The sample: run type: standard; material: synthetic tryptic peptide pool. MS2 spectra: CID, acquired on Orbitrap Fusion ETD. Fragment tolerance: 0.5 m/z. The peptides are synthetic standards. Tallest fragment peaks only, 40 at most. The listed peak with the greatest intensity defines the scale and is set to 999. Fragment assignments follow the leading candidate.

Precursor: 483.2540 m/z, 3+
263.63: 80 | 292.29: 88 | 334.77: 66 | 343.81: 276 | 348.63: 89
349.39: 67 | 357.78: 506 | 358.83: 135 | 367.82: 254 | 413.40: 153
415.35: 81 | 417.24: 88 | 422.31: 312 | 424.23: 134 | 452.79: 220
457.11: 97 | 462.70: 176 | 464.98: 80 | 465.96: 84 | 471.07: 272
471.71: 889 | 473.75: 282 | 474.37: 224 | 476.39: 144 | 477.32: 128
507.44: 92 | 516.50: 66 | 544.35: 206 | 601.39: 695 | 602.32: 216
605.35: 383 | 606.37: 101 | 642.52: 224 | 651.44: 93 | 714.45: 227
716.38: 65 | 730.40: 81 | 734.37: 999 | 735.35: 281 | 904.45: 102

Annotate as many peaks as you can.
476.39,y4
605.35,y5 +E
734.37,y6 +E
367.82,y6(2+)
424.23,y7(2+) +I
904.45,y8 +G
452.79,y8(2+)
544.35,b5
601.39,b6 +G
714.45,b7 +I
357.78,b7(2+)
422.31,b8(2+) +E
651.44,b12(2+)
716.38,y6-H2O
292.29,b6-H2O(2+)
413.40,b8-H2O(2+)
642.52,b12-H2O(2+)
602.32,b6 M+1
606.37,y5 M+1
735.35,y6 M+1

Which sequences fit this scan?
RAQTSGIEEETVK
Posterior probability: 99%
Could also be: none close